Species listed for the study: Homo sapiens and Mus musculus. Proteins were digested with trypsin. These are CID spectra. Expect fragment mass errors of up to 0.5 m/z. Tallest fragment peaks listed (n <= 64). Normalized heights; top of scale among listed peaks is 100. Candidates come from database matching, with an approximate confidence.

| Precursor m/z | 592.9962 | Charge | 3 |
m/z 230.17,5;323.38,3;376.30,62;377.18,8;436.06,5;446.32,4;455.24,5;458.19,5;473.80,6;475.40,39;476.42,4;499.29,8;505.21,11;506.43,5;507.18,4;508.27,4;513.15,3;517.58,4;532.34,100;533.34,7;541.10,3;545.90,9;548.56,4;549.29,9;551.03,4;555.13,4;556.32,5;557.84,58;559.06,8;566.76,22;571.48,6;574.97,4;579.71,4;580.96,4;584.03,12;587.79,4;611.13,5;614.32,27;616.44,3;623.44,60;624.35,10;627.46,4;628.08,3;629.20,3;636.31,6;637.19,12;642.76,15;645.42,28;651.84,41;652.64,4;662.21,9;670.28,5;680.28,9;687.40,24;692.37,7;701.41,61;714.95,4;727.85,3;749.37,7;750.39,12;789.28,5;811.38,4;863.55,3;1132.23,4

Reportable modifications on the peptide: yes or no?
Yes. To report: oxidation on M5 and a TMT 6/10/11-plex tag on K15.

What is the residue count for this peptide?
Residue count: 15.

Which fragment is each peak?
mz,ion
376.30,y1
475.40,y2
532.34,y3
645.42,y4
323.38,y4++
545.90,y9++
230.17,b2
687.40,b6
473.80,b9++
566.76,b11++
623.44,b12++
651.84,b13++
701.41,b14++
627.46,y4-H2O
670.28,b6-NH3
508.27,b10-H2O++
557.84,b11-H2O++
614.32,b12-H2O++
642.76,b13-H2O++
692.37,b14-H2O++
377.18,y1 iso1
476.42,y2 iso1
533.34,y3 iso1

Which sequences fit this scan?
TQNPM[+15.9949]VTGTSVLGVK[+229.1629] (confident, 99%)